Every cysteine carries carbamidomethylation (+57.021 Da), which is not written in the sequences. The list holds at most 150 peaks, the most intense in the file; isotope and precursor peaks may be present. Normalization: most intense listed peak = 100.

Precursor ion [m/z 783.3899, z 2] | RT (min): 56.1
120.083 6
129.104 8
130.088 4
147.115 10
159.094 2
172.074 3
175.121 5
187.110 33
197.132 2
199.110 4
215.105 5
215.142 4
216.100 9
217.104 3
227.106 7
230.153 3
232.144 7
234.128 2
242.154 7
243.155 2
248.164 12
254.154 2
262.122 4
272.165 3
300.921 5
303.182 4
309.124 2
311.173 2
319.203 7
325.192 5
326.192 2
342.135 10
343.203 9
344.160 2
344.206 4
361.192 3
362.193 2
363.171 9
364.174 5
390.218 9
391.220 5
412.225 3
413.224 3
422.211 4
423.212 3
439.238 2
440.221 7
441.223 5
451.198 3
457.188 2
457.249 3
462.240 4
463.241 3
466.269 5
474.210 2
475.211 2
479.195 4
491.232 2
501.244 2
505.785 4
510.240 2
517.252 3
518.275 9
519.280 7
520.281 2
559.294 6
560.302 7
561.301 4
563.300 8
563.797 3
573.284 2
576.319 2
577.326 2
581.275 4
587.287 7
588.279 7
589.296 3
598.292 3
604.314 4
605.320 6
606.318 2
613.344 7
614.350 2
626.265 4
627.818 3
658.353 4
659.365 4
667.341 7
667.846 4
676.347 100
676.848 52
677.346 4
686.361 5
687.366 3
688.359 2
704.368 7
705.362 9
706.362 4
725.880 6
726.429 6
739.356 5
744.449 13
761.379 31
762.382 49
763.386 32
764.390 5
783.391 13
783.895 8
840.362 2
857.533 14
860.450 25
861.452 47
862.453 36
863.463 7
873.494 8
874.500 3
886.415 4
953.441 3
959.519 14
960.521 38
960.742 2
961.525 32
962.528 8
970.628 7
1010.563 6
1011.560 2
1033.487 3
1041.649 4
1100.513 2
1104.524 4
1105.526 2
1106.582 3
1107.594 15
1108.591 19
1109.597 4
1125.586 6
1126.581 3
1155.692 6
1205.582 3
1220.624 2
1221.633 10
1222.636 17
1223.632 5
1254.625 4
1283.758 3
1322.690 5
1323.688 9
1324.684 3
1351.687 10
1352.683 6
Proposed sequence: DVPEDHFIFFATK
Estimated confidence: 0.90
Elemental formula: C75H104N16O21; Precursor error: +5.8 ppm; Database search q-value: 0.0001; From protein: DNA gyrase subunit A (gyrA, A0A2X0Q2P5); Taxon: Brochothrix thermosphacta; Residues whose order the peaks leave open: none
Labelled peaks: imm. F (120.083) | y1-H2O (129.104) | y1-NH3 (130.088) | y1 (147.115) | a2 (187.110) | b2 (215.105) | y2-H2O (230.153) | y2 (248.164) | y3 (319.203) | internal-PED (342.135) | y4 (466.269) | internal-PEDH (479.195) | y8++ (505.785) | y9++ (563.300) | y9++ isotope (563.797) | y5 (613.344) | y5 isotope (614.350) | internal-PEDHF (626.265) | y10++ (627.818) | y11-H2O++ (667.341) | y11-H2O++ isotope (667.846) | y11++ (676.347) | y11++ isotope (676.848) | y11++ 2nd isotope (677.346) | y12++ (725.880) | y6 (726.429) | internal-PEDHFI (739.356) | p++ (783.391) | p++ isotope (783.895) | b7 (840.362) | y7 (873.494) | y7 isotope (874.500) | b8 (953.441) | y8 (1010.563) | y8 isotope (1011.560) | b9 (1100.513) | y9-H2O (1107.594) | y9-H2O isotope (1108.591) | y9-H2O 2nd isotope (1109.597) | y9 (1125.586) | y9 isotope (1126.581) | y10 (1254.625) | y11 (1351.687) | y11 isotope (1352.683)

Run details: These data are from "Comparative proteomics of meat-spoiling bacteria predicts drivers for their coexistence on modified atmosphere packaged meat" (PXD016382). Conditions of this sample: material: bacterial cells; medium: meat simulation medium; time: exponential growth phase. The protein sample was treated with trypsin for digestion. Recorded with HCD fragmentation (instrument: Q Exactive HF-X).